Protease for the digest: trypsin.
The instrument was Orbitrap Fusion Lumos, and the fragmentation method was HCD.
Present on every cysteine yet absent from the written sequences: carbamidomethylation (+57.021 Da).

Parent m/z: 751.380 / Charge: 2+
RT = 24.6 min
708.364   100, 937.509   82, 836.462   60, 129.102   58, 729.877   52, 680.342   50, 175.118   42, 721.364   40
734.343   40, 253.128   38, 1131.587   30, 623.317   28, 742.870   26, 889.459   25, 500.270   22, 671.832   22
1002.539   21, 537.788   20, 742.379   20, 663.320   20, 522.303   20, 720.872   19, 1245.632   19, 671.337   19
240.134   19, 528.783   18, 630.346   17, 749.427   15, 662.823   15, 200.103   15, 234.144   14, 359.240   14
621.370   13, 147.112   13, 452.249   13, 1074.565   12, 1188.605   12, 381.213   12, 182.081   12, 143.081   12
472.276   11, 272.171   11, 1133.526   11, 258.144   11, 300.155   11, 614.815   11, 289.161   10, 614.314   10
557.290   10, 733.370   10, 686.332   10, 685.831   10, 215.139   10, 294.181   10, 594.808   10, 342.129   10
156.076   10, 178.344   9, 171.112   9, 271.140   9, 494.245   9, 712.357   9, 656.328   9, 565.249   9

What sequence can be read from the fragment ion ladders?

Neutral precursor mass: 1500.745 Da, from m/z 751.380 at charge 2+.

With water plus a proton (19.018) as the starting point, the y ladder from the C-terminus reads:
y1 175.118: +156.100 = R
y3 359.240: +184.122 = possibly A + L/I
y4 522.303: +163.063 = Y
y5 621.370: +99.067 = V
y6 749.427: +128.057 = Q
y7 836.462: +87.035 = S
y8 937.509: +101.047 = T
y9 1074.565: +137.056 = H
y10 1131.587: +57.022 = G
y11 1188.605: +57.018 = G
y12 1245.632: +57.027 = G
End of the y ladder to MH+: 256.12 = a mass that would fit Q + Q

b series from the N-terminal end, starting value H+ (1.007):
b 143.081: +142.074 = a mass that would fit A + A
b 565.249: +422.168 = a gap, not read here

Joining the ladders at b 143.081 and y 1245.632: 114.05 = N

The steps fix {142.074}NGGGHTSQVY{184.122}R, where a mass stands for residues that they leave open.

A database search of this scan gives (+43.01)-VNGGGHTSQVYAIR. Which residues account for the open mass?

(+43.01)-V weighs 142.074, for the gap of 142.074.
AI weighs 184.121, for the gap of 184.122.
Calculated mass 1500.743 Da; observed 1500.745 Da.

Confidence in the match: 90%
Interpreted peaks: 143.081 (b1) | 175.118 (y1) | 359.240 (y3) | 522.303 (y4) | 528.783 (y9-H2O^2) | 537.788 (y9^2) | 557.290 (y10-H2O^2) | 565.249 (b6) | 594.808 (y11^2) | 614.314 (y12-H2O^2) | 614.815 (y12-H2O^2+i) | 621.370 (y5) | 623.317 (y12^2) | 671.337 (y13-H2O^2) | 671.832 (y13-NH3^2) | 680.342 (y13^2) | 742.379 (p-H2O^2) | 742.870 (p-NH3^2) | 749.427 (y6) | 836.462 (y7) | 937.509 (y8) | 1074.565 (y9) | 1131.587 (y10) | 1188.605 (y11) | 1245.632 (y12)